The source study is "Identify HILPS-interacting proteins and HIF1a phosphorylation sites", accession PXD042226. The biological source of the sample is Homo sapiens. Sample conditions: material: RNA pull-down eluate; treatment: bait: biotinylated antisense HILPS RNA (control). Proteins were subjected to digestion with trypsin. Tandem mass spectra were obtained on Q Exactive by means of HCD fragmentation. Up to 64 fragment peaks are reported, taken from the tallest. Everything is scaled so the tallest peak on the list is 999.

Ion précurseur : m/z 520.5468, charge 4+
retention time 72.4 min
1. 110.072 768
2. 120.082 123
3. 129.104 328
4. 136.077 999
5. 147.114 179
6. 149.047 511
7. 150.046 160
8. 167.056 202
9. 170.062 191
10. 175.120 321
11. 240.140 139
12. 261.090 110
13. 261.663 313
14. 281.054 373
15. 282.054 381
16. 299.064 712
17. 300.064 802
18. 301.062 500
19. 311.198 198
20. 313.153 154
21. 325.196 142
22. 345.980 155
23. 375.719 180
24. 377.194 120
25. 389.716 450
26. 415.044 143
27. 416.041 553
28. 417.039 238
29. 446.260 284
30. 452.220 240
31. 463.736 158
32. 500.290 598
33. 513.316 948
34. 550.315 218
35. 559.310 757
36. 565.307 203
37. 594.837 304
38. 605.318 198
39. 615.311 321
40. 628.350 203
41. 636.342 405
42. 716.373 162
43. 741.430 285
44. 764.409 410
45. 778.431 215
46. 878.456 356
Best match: (cam)-HQKVVEIAPAAHLDPQLR
Chance of being right: 45%
Alternatives: H(cam)QKVVEIAPAAHLDPQLR - 20%; HQK(cam)VVEIAPAAHLDPQLR - 10%; something unlisted - 25%
Observed mass: 2078.158 Da
Ion assignments, assuming the first: 110.072 H immonium, 175.120 y1+, 325.196 b5++, 377.194 internal PAAH, 389.716 b6++, 446.260 b7++, 513.316 y4+, 550.315 b4+, 559.310 y10++, 594.837 y11++, 628.350 y5+, 741.430 y6+, 778.431 b6+